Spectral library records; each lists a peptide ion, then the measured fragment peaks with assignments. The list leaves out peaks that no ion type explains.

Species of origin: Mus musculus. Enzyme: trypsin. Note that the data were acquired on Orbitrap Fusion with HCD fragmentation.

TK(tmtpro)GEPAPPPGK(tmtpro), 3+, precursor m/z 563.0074
102.055/151 (imm E), 303.201/410 (y_3^2+)
305.215/141 (whole tag), 351.728/999 (y_4^2+)
400.254/599 (y_5^2+), 451.322/809 (y_1)
508.346/137 (y_2), 534.356/92 (b_2)
605.396/647 (y_3), 702.448/331 (y_4)
720.421/228 (b_4), 799.498/198 (y_5)
817.480/152 (b_5), 860.517/151 (a_6)
888.511/334 (b_6)
Confidence: secure

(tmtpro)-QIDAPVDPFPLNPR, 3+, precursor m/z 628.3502
120.081/868 (imm F), 175.119/151 (y_1)
255.146/109 (y_2-NH3), 272.173/115 (y_2)
305.216/215 (whole tag), 312.156/262 (int(PVD))
369.191/91 (y_3-NH3), 433.275/365 (b_1)
546.358/102 (b_2), 596.354/599 (y_5)
661.387/627 (b_3), 732.424/649 (b_4)
743.421/126 (y_6), 840.475/999 (y_7)
955.504/177 (y_8), 1043.575/91 (b_7)
Confidence: secure

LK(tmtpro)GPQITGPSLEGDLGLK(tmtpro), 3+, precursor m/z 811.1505
101.071/153 (imm Q), 283.141/149 (int(GPQ))
305.216/273 (whole tag), 406.256/137 (b_5-NH3^2+)
414.768/93 (b_5^2+), 427.222/121 (int(PSLE))
451.322/999 (y_1), 546.395/219 (b_2)
564.407/206 (y_2), 621.428/690 (y_3)
715.443/125 (int(K(tmtpro)GPQ)), 734.513/447 (y_4)
828.530/246 (b_5), 849.538/124 (y_5)
906.561/394 (y_6), 913.622/125 (a_6)
941.613/245 (b_6), 1035.605/315 (y_7)
1042.665/163 (b_7), 1099.687/197 (b_8)
1148.689/126 (y_8), 1389.795/116 (y_11)
Confidence: secure